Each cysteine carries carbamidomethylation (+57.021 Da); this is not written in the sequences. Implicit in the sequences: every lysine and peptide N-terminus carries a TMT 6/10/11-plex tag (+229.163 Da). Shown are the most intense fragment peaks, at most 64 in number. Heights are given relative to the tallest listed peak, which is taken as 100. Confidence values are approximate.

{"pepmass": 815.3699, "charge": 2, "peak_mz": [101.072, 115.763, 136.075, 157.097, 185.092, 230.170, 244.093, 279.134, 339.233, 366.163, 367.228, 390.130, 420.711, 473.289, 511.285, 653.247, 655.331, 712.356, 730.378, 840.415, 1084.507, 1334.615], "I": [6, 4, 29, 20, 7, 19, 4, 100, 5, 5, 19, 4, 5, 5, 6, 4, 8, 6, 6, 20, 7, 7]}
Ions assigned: imm. Q (101.072); imm. Y (136.075); int. SP-CO (157.097); int. SP (185.092); cleaved tag (230.170); y(2) (279.134); a(1) (339.233); y(3) (366.163); b(1) (367.228); b(7)++ (420.711); b(3) (511.285); b(5) (655.331); b(6) (712.356); b(7) (840.415)
Suggested sequence: HGSGSGQSSSYSPY
Probability correct: 0.99
PTMs: only the fixed ones; Theoretical neutral mass: 1628.7270 Da; Cleavages seen: 7 of 13; Protein match: Hornerin (HRNR, Q86YZ3); Species: Homo sapiens; Neutral mass: 1628.725 Da; Cleavage: one end was not made by the enzyme; Residues whose order the peaks leave open: G2-S3, G4-S5, S8-Y11, P13-Y14

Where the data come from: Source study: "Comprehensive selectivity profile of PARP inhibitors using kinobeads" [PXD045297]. The biological source of the sample is Homo sapiens. Experimental condition: material: lysate mix of HEK293, K-562, HepG2 cells and placenta; method: kinobeads pull-down, TMT labelled. Digestion protease: trypsin.